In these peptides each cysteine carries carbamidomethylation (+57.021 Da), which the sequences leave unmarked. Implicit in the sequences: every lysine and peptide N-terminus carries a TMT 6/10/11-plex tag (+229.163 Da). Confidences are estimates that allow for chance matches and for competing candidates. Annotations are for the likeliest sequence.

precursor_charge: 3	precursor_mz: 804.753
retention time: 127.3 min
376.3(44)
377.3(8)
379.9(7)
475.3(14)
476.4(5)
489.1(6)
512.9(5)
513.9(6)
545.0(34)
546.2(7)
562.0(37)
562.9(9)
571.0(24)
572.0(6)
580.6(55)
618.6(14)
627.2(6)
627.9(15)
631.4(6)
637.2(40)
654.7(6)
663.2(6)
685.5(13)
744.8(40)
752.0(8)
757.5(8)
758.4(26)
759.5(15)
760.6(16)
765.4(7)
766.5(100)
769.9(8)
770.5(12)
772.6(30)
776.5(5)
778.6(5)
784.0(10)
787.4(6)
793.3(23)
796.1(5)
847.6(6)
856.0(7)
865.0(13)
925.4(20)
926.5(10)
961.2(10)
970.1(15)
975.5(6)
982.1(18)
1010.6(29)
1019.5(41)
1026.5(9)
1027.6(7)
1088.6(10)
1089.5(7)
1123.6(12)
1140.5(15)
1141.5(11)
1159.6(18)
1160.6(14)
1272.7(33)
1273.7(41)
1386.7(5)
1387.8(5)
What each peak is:
376.3 → y1 +K
475.3 → y2 +V
758.4 → y5 +PDA
379.9 → y5(2+)
925.4 → y6 +S[Phospho]
1026.5 → y7 +T
513.9 → y7(2+)
1140.5 → y8 +N
571.0 → y8(2+)
627.2 → y9(2+) +I
631.4 → b4
847.6 → b6 +SE
975.5 → b7 +Q
1088.6 → b8 +L
545.0 → b8(2+)
1159.6 → b9 +A
580.6 → b9(2+)
1272.7 → b10 +I
637.2 → b10(2+)
1386.7 → b11 +N
744.8 → b12(2+) +T
1123.6 → y8-17
618.6 → y9-18(2+)
772.6 → parent-98(3+)
377.3 → y1 M+1
476.4 → y2 M+1
759.5 → y5 M+1
926.5 → y6 M+1
1027.6 → y7 M+1
1089.5 → b8 M+1
1141.5 → y8 M+1
1160.6 → b9 M+1
Top candidate: SNSLSEQLAINTS[Phospho]PDAVK (confident)
Modifications: phosphorylation on S13
Chemical formula: C94[13C]8H173N24[15N]2O38P
Calculated monoisotopic mass: 2411.2351 Da
Intensity explained: 53%
Bonds covered: 11 of 17
Order taken from the database: S1-L4, S5-E6, P14-A16

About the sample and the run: This sample is of Homo sapiens origin. Sample details: run type: fraction series; strain: Jurkat; material: cells; health: T-cell acute lymphoblastic leukemia cell line; time: 4 hours; tmt channels: vehicle (DMSO) x3, ALV1 1 µM, ALV2 1 µM; fraction: 7. Digestion of the proteins employed trypsin. Fragmentation by CID; spectra measured on Orbitrap Fusion Lumos. Fragment m/z values are accurate only to about 0.5.